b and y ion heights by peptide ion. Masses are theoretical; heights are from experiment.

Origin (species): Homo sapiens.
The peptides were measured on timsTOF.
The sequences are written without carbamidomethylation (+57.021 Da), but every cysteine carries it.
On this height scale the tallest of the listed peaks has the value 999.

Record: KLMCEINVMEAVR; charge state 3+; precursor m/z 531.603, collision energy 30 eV
345.224	517	y3
474.267	999	y4
605.308	577	y5
662.300	233	b5
704.376	405	y6
775.384	784	b6
818.419	577	y7
889.427	603	b7

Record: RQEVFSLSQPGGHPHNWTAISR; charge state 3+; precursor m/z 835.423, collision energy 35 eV
586.807	468	b10^2+
712.357	650	b13^2+
829.413	476	b15^2+
847.442	999	y7
947.495	817	b8
984.501	484	y8
1029.998	571	b18^2+
1081.554	428	y9
1423.708	420	b13

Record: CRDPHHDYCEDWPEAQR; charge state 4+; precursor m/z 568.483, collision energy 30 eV
374.215	278	y3
432.166	668	b3
503.257	711	y4
529.219	310	b4
600.310	636	y5
666.278	999	b5
743.267	486	b11^2+
1081.427	443	b8

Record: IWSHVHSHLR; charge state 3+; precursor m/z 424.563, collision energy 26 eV
424.214	549	b7^2+
443.244	90	y7^2+
486.760	999	y8^2+
512.294	333	y4
579.799	864	y9^2+
649.353	936	y5
748.421	450	y6
885.480	189	y7
972.512	558	y8